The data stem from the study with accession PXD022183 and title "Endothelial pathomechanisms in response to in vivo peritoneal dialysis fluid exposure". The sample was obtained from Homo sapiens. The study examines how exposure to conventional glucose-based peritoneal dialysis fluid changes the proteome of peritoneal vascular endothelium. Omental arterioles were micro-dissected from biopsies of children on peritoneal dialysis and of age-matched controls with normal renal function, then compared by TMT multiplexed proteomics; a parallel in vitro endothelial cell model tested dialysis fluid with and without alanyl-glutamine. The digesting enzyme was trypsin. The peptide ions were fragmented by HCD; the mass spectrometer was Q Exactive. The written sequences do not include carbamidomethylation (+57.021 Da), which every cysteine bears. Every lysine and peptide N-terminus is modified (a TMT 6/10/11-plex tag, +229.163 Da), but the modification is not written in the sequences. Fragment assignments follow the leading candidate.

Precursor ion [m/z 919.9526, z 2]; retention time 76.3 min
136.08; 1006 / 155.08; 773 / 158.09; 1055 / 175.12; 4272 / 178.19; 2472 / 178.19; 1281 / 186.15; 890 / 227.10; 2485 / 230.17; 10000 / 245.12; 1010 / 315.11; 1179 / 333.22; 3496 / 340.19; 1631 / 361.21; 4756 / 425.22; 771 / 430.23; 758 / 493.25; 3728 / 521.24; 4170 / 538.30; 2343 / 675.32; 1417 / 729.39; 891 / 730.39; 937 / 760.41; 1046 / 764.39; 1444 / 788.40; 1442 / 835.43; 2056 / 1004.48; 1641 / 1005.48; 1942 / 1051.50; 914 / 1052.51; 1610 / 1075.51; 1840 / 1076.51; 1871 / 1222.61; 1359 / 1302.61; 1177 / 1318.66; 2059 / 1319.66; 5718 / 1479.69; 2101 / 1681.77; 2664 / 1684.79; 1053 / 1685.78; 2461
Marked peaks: 175.12 y1 +R, 425.22 y3 +YS, 538.30 y4 +L, 764.39 y6 +PE, 835.43 y7 +A, 1051.50 y9 +SE, 1318.66 y12 +PGL, 361.21 b1 +M, 521.24 b2 +C, 675.32 b4 +PG, 788.40 b5 +L, 1004.48 b7 +SE, 1075.51 b8 +A, 158.09 y1-NH3, 245.12 y2-NH3, 333.22 a1, 493.25 a2, 760.41 a5, 155.08 PG internal, 227.10 PE internal, 315.11 CPG internal, 340.19 PEL internal, 136.08 Imm-Y, 230.17 tag ion, 1005.48 b7 iso1, 1076.51 b8 iso1
Best hit: MCPGLSEAPELYSR
Est. probability: 99%
Molecular formula: C76[13C]4H128N19[15N]O25S2
Precursor mass error: +0.1 ppm
Bonds covered: 9 of 13
From protein: Mas-related G-protein coupled receptor member F (MRGPRF, Q96AM1)
Residues: 17-30
Observed mass: 1837.891 Da